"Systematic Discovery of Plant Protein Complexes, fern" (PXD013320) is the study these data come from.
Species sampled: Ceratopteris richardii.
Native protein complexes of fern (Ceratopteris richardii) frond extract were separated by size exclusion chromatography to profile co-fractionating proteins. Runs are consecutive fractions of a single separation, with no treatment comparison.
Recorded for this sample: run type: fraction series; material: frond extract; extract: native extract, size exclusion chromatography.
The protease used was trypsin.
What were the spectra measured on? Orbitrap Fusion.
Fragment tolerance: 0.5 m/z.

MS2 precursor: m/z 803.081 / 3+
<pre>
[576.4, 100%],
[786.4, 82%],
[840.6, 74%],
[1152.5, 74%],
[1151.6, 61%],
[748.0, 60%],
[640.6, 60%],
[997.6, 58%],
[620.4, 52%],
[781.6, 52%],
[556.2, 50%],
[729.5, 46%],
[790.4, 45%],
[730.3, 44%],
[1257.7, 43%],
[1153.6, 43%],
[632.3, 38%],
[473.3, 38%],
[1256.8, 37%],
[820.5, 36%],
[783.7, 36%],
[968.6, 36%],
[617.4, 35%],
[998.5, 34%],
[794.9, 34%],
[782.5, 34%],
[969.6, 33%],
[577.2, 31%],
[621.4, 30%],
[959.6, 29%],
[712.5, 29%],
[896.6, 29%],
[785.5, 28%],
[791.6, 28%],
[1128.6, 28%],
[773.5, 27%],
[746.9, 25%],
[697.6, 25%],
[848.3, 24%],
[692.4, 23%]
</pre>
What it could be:
1. VDSVTNINATIQPYAEAFGLQR - 90%
PTMs: none; Chemical formula: C106H167N29O35; Monoisotopic mass: 2406.2179 Da; Intensity explained: 40%; Observed mass: 2406.221 Da
Peak identities:
<pre>
[576.4, 100%] <y10 2+>,
[786.4, 82%] <?>,
[840.6, 74%] <?>,
[1152.5, 74%] <?>,
[1151.6, 61%] <y10>,
[748.0, 60%] <?>,
[640.6, 60%] <y11 2+>,
[997.6, 58%] <b10-H2O>,
[620.4, 52%] <y5>,
[781.6, 52%] <?>,
[556.2, 50%] <?>,
[729.5, 46%] <b7>,
[790.4, 45%] <?>,
[730.3, 44%] <?>,
[1257.7, 43%] <?>,
[1153.6, 43%] <?>,
[632.3, 38%] <?>,
[473.3, 38%] <y4>,
[1256.8, 37%] <b12>,
[820.5, 36%] <y7>,
[783.7, 36%] <?>,
[968.6, 36%] <?>,
[617.4, 35%] <?>,
[998.5, 34%] <b10-H2O M+1>,
[794.9, 34%] <b15 2+>,
[782.5, 34%] <?>,
[969.6, 33%] <?>,
[577.2, 31%] <?>,
[621.4, 30%] <?>,
[959.6, 29%] <?>,
[712.5, 29%] <b7-NH3>,
[896.6, 29%] <y16 2+ or b9-H2O>,
[785.5, 28%] <b15-H2O 2+>,
[791.6, 28%] <?>,
[1128.6, 28%] <b11>,
[773.5, 27%] <?>,
[746.9, 25%] <?>,
[697.6, 25%] <?>,
[848.3, 24%] <?>,
[692.4, 23%] <?>
</pre>